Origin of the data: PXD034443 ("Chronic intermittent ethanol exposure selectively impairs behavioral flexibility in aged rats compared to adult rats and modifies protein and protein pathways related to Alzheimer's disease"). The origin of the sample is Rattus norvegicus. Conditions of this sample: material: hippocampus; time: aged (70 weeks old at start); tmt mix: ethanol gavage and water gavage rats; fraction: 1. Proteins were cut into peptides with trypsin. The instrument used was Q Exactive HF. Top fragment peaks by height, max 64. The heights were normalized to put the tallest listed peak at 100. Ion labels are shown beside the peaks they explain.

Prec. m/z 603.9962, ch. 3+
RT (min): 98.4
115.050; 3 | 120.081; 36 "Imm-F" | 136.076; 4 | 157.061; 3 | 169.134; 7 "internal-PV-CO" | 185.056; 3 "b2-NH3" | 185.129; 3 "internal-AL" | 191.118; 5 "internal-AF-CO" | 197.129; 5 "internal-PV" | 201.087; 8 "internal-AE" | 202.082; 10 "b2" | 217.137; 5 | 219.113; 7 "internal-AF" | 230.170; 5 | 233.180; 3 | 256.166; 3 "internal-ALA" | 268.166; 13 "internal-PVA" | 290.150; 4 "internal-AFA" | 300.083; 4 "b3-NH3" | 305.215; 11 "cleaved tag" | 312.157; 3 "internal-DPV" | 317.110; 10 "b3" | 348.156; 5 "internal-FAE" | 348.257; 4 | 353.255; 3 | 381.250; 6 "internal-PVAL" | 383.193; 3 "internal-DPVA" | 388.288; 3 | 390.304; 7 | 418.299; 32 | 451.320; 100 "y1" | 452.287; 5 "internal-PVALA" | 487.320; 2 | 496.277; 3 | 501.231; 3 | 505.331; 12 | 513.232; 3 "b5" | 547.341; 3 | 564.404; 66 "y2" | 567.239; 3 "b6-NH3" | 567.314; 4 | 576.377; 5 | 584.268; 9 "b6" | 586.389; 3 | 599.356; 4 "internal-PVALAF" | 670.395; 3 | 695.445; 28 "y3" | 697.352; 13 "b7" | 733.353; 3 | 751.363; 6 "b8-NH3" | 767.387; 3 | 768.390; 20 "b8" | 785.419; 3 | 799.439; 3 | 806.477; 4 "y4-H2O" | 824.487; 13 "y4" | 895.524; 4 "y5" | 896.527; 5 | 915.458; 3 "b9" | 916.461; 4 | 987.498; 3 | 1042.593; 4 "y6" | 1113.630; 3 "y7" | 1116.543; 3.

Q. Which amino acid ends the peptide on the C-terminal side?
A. The residue is lysine (K).

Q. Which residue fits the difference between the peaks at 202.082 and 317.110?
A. The residue mass of aspartate (D) is 115.027, which matches the gap of 115.028.

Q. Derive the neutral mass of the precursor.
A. Neutral mass = 3 × (m/z − 1.00728) = 1808.967 Da.

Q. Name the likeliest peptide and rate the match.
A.
#1 SNDPVALAFAEMLK(tmtpro)	high, 99%

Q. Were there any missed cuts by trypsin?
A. No missed cleavages.